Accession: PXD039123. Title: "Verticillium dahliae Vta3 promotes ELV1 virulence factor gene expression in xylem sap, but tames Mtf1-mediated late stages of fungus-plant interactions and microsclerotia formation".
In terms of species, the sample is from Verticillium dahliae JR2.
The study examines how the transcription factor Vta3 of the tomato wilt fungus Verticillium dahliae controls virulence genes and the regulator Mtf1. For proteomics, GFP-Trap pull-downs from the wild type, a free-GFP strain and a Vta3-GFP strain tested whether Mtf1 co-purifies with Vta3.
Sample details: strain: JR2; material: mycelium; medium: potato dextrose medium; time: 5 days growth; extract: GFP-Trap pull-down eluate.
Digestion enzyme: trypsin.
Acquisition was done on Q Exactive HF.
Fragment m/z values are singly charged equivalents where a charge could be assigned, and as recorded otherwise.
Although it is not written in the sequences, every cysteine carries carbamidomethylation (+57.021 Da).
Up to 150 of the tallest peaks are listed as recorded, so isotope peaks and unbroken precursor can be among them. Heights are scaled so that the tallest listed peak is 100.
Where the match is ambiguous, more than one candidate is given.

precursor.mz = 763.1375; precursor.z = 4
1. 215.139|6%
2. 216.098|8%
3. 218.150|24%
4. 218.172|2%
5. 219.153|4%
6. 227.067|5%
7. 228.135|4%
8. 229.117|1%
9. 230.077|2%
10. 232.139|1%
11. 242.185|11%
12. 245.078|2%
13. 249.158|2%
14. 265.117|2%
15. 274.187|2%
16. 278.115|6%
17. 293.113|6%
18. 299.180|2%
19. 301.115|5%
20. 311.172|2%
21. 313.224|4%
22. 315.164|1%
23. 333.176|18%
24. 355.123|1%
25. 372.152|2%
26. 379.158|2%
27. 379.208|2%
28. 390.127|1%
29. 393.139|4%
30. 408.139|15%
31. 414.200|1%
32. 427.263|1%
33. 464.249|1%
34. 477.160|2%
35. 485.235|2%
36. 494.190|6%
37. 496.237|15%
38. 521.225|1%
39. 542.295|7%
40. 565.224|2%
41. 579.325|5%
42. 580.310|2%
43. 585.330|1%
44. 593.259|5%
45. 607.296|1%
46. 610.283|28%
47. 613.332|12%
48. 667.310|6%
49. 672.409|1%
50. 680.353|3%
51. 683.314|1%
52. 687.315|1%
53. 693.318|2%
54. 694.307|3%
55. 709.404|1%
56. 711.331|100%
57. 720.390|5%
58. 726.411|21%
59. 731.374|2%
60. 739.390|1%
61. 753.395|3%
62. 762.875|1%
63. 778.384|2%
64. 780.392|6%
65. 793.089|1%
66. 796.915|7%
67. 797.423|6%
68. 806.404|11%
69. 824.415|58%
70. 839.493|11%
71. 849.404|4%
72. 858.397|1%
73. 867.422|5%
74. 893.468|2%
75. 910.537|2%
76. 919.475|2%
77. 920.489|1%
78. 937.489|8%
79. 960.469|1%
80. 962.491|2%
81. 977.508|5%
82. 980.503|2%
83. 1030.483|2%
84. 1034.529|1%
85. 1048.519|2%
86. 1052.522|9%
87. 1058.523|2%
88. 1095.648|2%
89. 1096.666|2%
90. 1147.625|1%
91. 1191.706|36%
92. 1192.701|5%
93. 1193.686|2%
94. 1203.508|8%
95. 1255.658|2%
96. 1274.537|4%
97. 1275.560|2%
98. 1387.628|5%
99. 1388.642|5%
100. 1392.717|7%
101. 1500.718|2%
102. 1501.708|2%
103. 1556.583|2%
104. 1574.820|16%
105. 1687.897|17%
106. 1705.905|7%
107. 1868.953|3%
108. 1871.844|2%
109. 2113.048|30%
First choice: LKANDAILASEEHLSIYEDLLTNYDAK
How sure: near certain, 99%
Formula: C135H213N33O47
Monoisotopic mass: 3048.5292 Da
Precursor mass error: -2.7 ppm
Share of listed intensity explained: 77%
Bonds covered: 22 of 26
Order not shown by the fragments: L1-K2, S10-E12, A26-K27
Annotated peaks: 711.331 y6 | 824.415 y7 | 2113.048 b19 | 610.283 y5 | 218.150 y2 | 726.411 b7 | 333.176 y3 | 1687.897 b16-H2O | 1574.820 b15-H2O | 408.139 int YED | 496.237 y4 | 613.332 b6 | 242.185 b2 | 806.404 y7-H2O | 839.493 b8 | 1052.522 y9 | 216.098 int TN | 937.489 y8 | 542.295 b5 | 1392.717 b13 | 1705.905 b16 | 796.915 b15^2 | 797.423 b15^2 M+1 | 780.392 b21^3 | 293.113 int YE | 494.190 int TNYD | 215.139 int LT | 278.115 int NY | 301.115 int AND | 227.067 int ED-H2O | 593.259 y5-NH3 | 393.139 int NYD | 219.153 y2 M+1 | 313.224 b3 | 1868.953 b17 | 694.307 y6-NH3 | 753.395 b14^2 | 372.152 int ANDA | 265.117 int YE-CO | 910.537 b9 | 245.078 int ED | 693.318 y6-H2O | 230.077 int ND | 1048.519 b19-NH3^2 | 919.475 y8-H2O | 379.158 int TNY | 1255.658 b12 | 229.117 int DL | 390.127 int YED-H2O | 1034.529 y9-H2O | 315.164 y3-H2O | 427.263 b4 | 414.200 int NDAI | 521.225 int IYED | 585.330 a6